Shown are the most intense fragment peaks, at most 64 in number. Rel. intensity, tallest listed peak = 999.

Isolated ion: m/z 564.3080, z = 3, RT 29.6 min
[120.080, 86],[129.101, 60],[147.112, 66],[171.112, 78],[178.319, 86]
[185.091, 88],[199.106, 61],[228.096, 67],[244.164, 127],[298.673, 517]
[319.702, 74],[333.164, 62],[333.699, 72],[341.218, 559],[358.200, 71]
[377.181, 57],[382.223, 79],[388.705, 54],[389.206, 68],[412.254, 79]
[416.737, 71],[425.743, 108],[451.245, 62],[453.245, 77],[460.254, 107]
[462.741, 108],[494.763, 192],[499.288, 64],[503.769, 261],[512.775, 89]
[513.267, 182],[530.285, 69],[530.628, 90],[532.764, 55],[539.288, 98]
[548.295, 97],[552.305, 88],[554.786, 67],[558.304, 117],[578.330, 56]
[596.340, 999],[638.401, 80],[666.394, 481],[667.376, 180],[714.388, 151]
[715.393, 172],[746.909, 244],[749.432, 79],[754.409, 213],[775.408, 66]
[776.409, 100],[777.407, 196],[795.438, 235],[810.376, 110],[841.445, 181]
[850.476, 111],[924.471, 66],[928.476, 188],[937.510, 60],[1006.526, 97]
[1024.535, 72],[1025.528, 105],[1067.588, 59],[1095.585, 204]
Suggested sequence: TPTRPLPSSSAPSAPPK
Conf.: 99%
Mods: none; Precursor error: -1.7 ppm; Matched intensity: 74%; Bonds covered: 13 of 16; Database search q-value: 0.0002; Protein: BY PROTMAP: gi|472583394|gb|EMS21037.1| DASH complex, subunit Spc34 [Rhodosporidium toruloides NP11] gi|647401729|emb|CDR48084.1| RHTO0S16e00936g1_1 [Rhodosporidium toruloides] (FGENESH: predicted gene_2.289, A0A0K3C6G2); Precursor neutral mass: 1689.902 Da
Fragment annotation: {"129.101": "y(1)-18", "147.112": "y(1)", "171.112": "y(3)^2", "185.091": "internal PS", "199.106": "b(2)", "244.164": "y(2)", "298.673": "y(6)^2", "333.699": "b(6)^2", "341.218": "y(3)", "382.223": "b(7)^2", "412.254": "y(4)", "416.737": "b(8)-18^2", "425.743": "b(8)^2", "460.254": "b(9)-18^2", "499.288": "y(5)", "503.769": "b(10)-18^2", "512.775": "b(10)^2", "513.267": "y(11)^2", "530.628": "y(16)^3", "539.288": "b(11)-18^2", "548.295": "b(11)^2", "558.304": "precursor-18^3", "578.330": "y(6)-18", "596.340": "y(6)", "638.401": "a(6)", "666.394": "b(6)", "667.376": "y(7)", "746.909": "y(15)^2", "754.409": "y(8)", "795.438": "y(16)^2", "841.445": "y(9)", "850.476": "b(8)", "928.476": "y(10)", "937.510": "b(9)", "1006.526": "b(10)-18", "1024.535": "b(10)", "1025.528": "y(11)", "1067.588": "a(11)", "1095.585": "b(11)"}

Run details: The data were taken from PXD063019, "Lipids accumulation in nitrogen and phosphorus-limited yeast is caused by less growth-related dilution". Species listed for the study: Yarrowia lipolytica and Rhodotorula toruloides. Sample conditions: strain: IFO0880; material: cells; method: label-free data-dependent acquisition, Orbitrap Fusion Lumos. Enzyme used for proteolysis: trypsin. Fragmented using HCD.